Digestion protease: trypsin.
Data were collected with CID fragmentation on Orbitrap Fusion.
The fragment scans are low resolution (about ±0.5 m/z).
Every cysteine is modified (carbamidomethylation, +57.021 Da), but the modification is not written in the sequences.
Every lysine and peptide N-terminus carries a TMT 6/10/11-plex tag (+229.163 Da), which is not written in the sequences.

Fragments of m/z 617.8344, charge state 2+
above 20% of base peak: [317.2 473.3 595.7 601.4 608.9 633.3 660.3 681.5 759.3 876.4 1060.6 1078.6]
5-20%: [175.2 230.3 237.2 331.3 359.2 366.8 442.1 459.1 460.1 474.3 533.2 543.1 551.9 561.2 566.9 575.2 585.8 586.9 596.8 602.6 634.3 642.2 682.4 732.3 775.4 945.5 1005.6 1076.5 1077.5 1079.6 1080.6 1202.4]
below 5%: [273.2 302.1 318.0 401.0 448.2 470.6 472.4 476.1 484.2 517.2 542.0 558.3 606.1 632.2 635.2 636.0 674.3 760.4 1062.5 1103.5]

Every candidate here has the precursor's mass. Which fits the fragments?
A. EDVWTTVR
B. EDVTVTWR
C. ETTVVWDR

C

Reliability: 99%
Interpreted peaks:
y1: 175.2
y2-NH3: 273.2
a1: 331.3
b1: 359.2
b2-H2O: 442.1
y3-NH3: 459.1
y3: 476.1
a3: 533.2
b3-H2O: 543.1
y4-NH3: 558.3
b3: 561.2
y4: 575.2
prec-H2O^2: 608.9
b4-H2O: 642.2
b4: 660.3
y5: 674.3
b5: 759.3
b5+i: 760.4
y6: 775.4
y7: 876.4
b6: 945.5
b7: 1060.6